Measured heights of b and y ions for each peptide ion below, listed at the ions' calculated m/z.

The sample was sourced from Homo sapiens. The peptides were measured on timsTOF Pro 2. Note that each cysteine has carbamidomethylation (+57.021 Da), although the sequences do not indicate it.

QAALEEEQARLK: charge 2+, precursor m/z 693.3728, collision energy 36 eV
200.103 / 32 [b2]
271.140 / 29 [b3]
384.224 / 12 [b4]
487.335 / 100 [y4]
615.394 / 43 [y5]
744.436 / 24 [y6]
771.352 / 29 [b7]
873.479 / 18 [y7]
1002.521 / 64 [y8]
1115.605 / 31 [y9]
1186.643 / 11 [y10]
1239.633 / 20 [b11]

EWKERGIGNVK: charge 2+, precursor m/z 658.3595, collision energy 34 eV
316.129 / 84 [b2]
417.246 / 100 [y4]
872.495 / 22 [y8]
956.495 / 69 [b8]
1000.590 / 63 [y9]
1070.538 / 30 [b9]
1169.606 / 63 [b10]

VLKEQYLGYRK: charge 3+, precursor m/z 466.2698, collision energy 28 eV
400.227 / 97 [y6++]
466.266 / 80 [b8++]
466.277 / 68 [y3]
470.297 / 58 [b4]
523.299 / 96 [y4]
528.777 / 60 [y8++]
592.825 / 100 [y9++]
598.356 / 76 [b5]
636.383 / 36 [y5]
649.367 / 92 [y10++]
761.419 / 44 [b6]
799.446 / 96 [y6]
927.505 / 62 [y7]
1056.547 / 79 [y8]